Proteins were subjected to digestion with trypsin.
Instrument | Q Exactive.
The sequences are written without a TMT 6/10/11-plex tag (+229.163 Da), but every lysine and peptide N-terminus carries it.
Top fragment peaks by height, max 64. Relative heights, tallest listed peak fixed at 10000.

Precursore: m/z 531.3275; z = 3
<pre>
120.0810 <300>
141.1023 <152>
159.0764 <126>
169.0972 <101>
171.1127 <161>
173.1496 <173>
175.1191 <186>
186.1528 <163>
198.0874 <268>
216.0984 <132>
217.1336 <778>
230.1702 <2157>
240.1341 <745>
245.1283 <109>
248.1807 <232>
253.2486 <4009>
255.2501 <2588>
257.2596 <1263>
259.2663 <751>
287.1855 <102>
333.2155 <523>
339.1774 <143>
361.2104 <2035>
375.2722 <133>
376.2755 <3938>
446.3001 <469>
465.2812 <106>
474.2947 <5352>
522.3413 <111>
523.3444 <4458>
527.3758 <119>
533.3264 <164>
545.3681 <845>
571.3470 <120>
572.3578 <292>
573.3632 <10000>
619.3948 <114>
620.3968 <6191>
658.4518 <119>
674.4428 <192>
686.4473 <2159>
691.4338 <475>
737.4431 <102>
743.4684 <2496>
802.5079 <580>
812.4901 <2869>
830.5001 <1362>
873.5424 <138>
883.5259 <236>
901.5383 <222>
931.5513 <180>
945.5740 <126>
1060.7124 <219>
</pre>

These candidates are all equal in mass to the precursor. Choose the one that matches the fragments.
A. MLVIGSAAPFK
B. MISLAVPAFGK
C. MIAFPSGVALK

Candidate A: MLVIGSAAPFK. For the b and y ions, the match counts are 11 for A, 3 for B and 3 for C.

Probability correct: 99%
Matched peaks: 120.0810 immonium F | 141.1023 int AP-CO | 159.0764 int SA | 169.0972 int AP | 171.1127 int IG | 198.0874 int GSA-H2O | 216.0984 int GSA | 217.1336 int PF-CO | 230.1702 intact tag | 240.1341 int AAP | 245.1283 int PF | 333.2155 a1 | 361.2104 b1 | 376.2755 y1 | 446.3001 a2 | 474.2947 b2 | 523.3444 y2 | 545.3681 a3 | 573.3632 b3 | 620.3968 y3 | 658.4518 a4 | 686.4473 b4 | 691.4338 y4 | 743.4684 b5 | 802.5079 a6 | 812.4901 b6-H2O | 830.5001 b6 | 873.5424 a7 | 883.5259 b7-H2O | 901.5383 b7